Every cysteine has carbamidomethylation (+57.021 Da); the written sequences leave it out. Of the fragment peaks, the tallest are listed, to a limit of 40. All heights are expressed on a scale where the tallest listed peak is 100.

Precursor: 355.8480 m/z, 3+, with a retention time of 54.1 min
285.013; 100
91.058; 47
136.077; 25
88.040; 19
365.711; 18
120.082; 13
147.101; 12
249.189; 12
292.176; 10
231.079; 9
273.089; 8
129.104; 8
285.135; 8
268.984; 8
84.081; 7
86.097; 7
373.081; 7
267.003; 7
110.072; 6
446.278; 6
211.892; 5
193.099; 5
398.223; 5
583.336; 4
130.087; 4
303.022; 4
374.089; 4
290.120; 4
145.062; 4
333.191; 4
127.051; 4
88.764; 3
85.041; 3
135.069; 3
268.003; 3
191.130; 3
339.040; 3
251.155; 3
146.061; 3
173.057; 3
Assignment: DGYFHLWK
Certainty: 0.85
PTMs: none; Chemical formula: C53H68N12O12; Calculated mass: 1064.5080 Da; Precursor mass error: +13.3 ppm; Bonds covered: 5 of 7; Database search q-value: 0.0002; Observed mass: 1064.522 Da; Specificity: one end was not made by the enzyme
Ions assigned:
285.013; 100 = n/a
91.058; 47 = n/a
136.077; 25 = imm. Y
88.040; 19 = a1+
365.711; 18 = y5++
120.082; 13 = imm. F
147.101; 12 = n/a
249.189; 12 = n/a
292.176; 10 = y4++
231.079; 9 = n/a
273.089; 8 = n/a
129.104; 8 = y1-H2O+
285.135; 8 = n/a
268.984; 8 = n/a
84.081; 7 = imm. K-NH3
86.097; 7 = imm. L/I
373.081; 7 = n/a
267.003; 7 = n/a
110.072; 6 = imm. H
446.278; 6 = y3+
211.892; 5 = n/a
193.099; 5 = n/a
398.223; 5 = int. FHL
583.336; 4 = y4+
130.087; 4 = y1-NH3+
303.022; 4 = n/a
374.089; 4 = n/a
290.120; 4 = n/a
145.062; 4 = a2+
333.191; 4 = y2+
127.051; 4 = n/a
88.764; 3 = n/a
85.041; 3 = n/a
135.069; 3 = n/a
268.003; 3 = n/a
191.130; 3 = n/a
339.040; 3 = n/a
251.155; 3 = n/a
146.061; 3 = n/a
173.057; 3 = b2+

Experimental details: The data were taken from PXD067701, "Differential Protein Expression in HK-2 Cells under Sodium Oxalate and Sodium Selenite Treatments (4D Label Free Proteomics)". In terms of species, the sample is from Homo sapiens. Sample conditions: strain: HK-2; material: cells. Cleaved with trypsin. The peptide ions were fragmented by HCD; the mass spectrometer was Q Exactive.